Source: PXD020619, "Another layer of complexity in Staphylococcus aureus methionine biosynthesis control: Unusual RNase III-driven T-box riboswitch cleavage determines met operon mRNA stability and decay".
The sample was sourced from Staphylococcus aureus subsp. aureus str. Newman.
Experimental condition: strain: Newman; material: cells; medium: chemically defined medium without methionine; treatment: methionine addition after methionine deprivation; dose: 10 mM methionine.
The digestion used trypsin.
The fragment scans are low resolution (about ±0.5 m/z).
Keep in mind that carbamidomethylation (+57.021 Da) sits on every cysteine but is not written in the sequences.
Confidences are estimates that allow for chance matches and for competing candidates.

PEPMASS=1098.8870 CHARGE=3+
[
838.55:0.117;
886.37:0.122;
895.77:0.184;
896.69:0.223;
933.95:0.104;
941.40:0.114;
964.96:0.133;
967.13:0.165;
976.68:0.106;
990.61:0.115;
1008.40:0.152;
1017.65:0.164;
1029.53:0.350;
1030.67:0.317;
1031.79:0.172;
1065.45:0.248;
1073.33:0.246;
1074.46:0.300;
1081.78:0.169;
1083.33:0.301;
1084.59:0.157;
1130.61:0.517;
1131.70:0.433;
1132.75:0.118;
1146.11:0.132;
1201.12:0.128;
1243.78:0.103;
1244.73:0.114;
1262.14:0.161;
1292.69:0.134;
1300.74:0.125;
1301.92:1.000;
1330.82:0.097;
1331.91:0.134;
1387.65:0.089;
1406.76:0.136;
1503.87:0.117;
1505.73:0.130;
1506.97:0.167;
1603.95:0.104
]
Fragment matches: 1029.53 (y10); 1130.61 (y11); 1243.78 (y12); 1330.82 (y13); 1387.65 (y14); 1603.95 (y16); 895.77 (y17++); 1406.76 (b13); 1083.33 (b20++); 1503.87 (b28++); 1017.65 (b19-H2O++); 1074.46 (b20-H2O++ or b20-NH3++); 1505.73 (b14 or y28++); 1131.70 (y11 M+1)
Proposed peptide: VGQSSDFDKLTLDVWTN(deam)GSITPQESVSLAAK, 80% / VGQSSDFDKLTLDVWTNGSITPQESVSLAAK selected as M+1, 10%
From protein: DNA-directed RNA polymerase subunit alpha (rpoA, A6QJ66)
Location: 185-215
Species: Staphylococcus aureus
Precursor neutral mass: 3293.639 Da